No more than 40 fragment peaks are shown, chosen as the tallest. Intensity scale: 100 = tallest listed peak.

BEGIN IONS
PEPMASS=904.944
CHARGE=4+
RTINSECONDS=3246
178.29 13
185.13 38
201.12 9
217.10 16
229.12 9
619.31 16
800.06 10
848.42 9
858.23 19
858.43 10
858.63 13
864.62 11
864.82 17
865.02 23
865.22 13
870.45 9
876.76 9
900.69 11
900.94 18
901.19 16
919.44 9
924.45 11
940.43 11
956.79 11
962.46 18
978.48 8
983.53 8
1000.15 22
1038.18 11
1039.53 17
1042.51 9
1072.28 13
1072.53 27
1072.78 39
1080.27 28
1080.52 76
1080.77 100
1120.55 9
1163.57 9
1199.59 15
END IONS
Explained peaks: 1039.53 (y9); 1042.51 (y18(2+)); 1120.55 (y20(2+) +GV); 1199.59 (y22(2+) +GT); 800.06 (y22(3+)); 876.76 (y24(3+) +TE); 919.44 (y25(3+) +Q); 962.46 (y26(3+) +E); 1000.15 (y27(3+) +L); 229.12 (b2 +DL); 619.31 (b5 +YNL); 1072.53 (b9-H2O); 201.12 (a2); 900.69 (precursor-NH3(4+)); 900.94 (precursor-NH3(4+) 13C); 901.19 (precursor-NH3(4+) 13C2)
Plausible peptides:
* DLYNLLEQTEGTGVNVYTHGEMLPAHGYPELR | probable, 90%
Chemical formula: C160H242N42O52S
Monoisotopic mass: 3615.7304 Da
Cleavages seen: 9 of 31
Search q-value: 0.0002
Stretches of unproven order: D1-L2, Y3-L5, T9-E10, G11-T12, G13-V14, N15-L23, P24-R32

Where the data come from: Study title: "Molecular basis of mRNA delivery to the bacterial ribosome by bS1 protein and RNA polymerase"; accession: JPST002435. The specimen is from Escherichia coli. Proteolysis: trypsin. Instrument and fragmentation method: Orbitrap Fusion Lumos, HCD.